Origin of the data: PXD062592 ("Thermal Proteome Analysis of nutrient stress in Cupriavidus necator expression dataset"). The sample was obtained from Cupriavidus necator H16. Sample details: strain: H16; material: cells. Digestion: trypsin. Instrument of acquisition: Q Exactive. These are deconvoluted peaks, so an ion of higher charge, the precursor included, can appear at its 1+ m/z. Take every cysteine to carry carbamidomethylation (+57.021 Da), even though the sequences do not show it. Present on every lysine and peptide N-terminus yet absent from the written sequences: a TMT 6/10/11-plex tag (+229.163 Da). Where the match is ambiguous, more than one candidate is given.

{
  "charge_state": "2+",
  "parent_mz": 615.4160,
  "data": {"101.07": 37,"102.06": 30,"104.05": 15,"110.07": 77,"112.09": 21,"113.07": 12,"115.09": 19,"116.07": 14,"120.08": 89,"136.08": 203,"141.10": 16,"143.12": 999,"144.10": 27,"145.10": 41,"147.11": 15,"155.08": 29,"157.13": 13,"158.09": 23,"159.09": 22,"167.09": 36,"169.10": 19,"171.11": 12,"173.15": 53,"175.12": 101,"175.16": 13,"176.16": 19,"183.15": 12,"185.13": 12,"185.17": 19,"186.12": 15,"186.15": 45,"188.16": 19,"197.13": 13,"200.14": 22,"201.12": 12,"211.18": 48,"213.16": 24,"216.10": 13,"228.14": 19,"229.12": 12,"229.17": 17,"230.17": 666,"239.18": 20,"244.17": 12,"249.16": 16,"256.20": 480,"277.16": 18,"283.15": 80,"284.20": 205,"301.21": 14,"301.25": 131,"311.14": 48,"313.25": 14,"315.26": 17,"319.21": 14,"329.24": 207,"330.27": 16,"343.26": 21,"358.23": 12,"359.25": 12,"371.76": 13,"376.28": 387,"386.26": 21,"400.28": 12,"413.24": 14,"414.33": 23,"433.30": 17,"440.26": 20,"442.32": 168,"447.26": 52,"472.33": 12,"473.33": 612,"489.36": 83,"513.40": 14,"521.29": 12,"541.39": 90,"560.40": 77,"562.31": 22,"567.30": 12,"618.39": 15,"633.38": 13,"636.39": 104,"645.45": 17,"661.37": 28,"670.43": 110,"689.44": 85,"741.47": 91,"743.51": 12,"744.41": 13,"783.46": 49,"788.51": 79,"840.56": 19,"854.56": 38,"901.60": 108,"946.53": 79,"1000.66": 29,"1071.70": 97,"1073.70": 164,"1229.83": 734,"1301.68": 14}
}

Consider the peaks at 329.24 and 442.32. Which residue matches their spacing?
The residue matching the gap of 113.08 is leucine or isoleucine (L/I), residue mass 113.08.

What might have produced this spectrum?
VLVEAIK (prob. 0.99)

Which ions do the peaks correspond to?
102.06 imm. E; 230.17 cleaved tag; 301.25 a1; 329.24 b1; 359.25 y1-NH3; 376.28 y1; 413.24 internal-LVEA; 414.33 a2; 442.32 b2; 489.36 y2; 513.40 a3; 541.39 b3; 560.40 y3; 670.43 b4; 689.44 y4; 741.47 b5; 788.51 y5; 854.56 b6; 901.60 y6; 1229.83 p

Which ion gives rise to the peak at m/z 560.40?
mz=560.40; ion=y3; description=the last 3 residues (AIK), charge 1+

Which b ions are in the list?
b1, b2, b3, b4, b5 and b6.

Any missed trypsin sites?
Count: 0.